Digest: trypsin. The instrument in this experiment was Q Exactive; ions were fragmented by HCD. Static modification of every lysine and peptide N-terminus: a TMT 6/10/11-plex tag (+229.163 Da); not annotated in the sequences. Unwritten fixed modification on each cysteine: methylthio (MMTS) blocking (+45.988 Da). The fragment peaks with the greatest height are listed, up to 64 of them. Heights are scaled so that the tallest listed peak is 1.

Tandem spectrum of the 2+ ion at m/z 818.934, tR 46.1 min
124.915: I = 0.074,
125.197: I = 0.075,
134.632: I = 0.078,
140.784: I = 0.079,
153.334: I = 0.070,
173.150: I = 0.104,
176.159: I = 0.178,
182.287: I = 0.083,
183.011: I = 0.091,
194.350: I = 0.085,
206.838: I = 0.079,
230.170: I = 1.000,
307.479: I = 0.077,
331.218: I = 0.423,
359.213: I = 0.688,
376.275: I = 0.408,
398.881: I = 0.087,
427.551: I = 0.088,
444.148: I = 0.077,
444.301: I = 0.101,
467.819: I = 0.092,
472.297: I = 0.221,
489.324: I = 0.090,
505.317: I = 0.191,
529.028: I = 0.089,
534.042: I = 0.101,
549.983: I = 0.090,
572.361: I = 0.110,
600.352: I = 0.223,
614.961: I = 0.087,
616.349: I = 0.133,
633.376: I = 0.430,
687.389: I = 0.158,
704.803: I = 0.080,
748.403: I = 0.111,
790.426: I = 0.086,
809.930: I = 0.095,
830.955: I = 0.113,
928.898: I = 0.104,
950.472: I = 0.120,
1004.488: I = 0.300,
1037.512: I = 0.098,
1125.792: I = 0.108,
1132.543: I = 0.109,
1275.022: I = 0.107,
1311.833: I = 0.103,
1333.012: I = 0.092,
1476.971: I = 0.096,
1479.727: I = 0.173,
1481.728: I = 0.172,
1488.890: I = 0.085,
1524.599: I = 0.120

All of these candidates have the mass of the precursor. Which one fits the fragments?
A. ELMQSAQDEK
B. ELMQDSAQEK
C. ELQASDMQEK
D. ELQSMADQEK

It is D, ELQSMADQEK. The b and y ions that match come to 6 for A, 7 for B, 9 for C and 12 for D.

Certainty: near certain
Ion assignments: 230.170 [tag ion], 331.218 [a1], 359.213 [b1], 376.275 [y1], 444.301 [a2], 472.297 [b2], 505.317 [y2], 572.361 [a3], 600.352 [b3], 616.349 [y3-NH3], 633.376 [y3], 687.389 [b4], 748.403 [y4], 809.930 [p-H2O(2+)], 950.472 [y6], 1004.488 [b7], 1037.512 [y7], 1132.543 [b8]